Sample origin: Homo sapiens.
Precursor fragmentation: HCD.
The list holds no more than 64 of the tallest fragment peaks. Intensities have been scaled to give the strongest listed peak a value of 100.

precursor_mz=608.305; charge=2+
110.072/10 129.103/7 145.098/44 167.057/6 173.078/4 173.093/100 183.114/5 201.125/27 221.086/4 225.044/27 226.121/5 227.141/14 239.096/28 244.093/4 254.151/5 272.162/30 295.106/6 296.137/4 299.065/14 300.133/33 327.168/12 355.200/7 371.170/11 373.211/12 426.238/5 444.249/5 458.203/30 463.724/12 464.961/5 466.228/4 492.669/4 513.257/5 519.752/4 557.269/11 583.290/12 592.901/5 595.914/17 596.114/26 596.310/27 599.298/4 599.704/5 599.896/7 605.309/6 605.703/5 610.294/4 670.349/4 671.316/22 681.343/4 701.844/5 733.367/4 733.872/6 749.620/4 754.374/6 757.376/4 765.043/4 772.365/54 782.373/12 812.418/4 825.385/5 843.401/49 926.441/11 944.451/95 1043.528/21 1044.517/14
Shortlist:
* TAVTATNVSAHGS (prob. 99%)
Mods: none
Chemical formula: C49H82N16O20
Taxon: Homo sapiens
Peak annotations:
y3: 300.133
y4: 371.170
y5: 458.203
y6: 557.269
y7: 671.316
y8: 772.365
y9: 843.401
y10: 944.451
y11: 1043.528
b2: 173.093
b3: 272.162
b4: 373.211
b5: 444.249
y9-H2O: 825.385
y10-H2O: 926.441
y10-H2O²⁺: 463.724
y11-H2O²⁺: 513.257
b3-H2O: 254.151
b4-H2O: 355.200
b5-H2O: 426.238
a2: 145.098
prec-H2O²⁺: 599.298
internal VT-H2O: 183.114
internal VT: 201.125
internal SAH: 296.137
imm H: 110.072